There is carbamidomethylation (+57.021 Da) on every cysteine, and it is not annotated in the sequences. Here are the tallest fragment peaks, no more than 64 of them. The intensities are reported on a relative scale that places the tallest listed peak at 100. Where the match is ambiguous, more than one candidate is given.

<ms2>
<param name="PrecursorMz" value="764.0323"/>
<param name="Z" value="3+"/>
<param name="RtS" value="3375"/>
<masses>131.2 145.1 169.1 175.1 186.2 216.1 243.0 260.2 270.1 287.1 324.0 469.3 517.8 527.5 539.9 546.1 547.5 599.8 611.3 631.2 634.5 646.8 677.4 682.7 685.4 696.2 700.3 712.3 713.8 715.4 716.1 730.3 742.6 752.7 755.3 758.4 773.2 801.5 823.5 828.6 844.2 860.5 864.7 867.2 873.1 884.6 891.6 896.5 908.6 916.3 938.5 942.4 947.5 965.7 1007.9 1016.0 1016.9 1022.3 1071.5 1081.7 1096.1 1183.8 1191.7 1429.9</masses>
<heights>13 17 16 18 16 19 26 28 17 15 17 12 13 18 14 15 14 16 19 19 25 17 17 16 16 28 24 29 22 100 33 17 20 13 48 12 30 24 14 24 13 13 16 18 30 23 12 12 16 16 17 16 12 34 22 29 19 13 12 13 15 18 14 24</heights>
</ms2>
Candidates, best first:
  MQTNAVTDPAAKDALEEMQAR: secure, 99%
Mods: none
Chemical formula: C93H156N28O35S2
Monoisotopic mass: 2289.0729 Da
Error: +0.9 ppm
Cleavages seen: 10 of 20
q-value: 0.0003
Precursor neutral mass: 2289.075 Da
Peak labels:
m/z 175.1: y1
m/z 634.5: y5
m/z 947.5: y8
m/z 1429.9: y13
m/z 715.4: y13++
m/z 773.2: y14++
m/z 823.5: y15++
m/z 873.1: y16++
m/z 908.6: y17++
m/z 965.7: y18++
m/z 1016.0: y19++
m/z 260.2: b2
m/z 755.3: b15-H2O++
m/z 884.6: b17-H2O++
m/z 758.4: p-H2O+++

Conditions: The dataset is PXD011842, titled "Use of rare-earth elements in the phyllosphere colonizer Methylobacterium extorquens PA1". Organism: Methylorubrum extorquens PA1. The sample: strain: PA1; material: bacterial cells. Enzymatic digestion was performed using trypsin. The spectra come from Orbitrap Fusion, and fragmentation was by HCD. Low-resolution MS/MS; allow 0.5 m/z on fragment masses.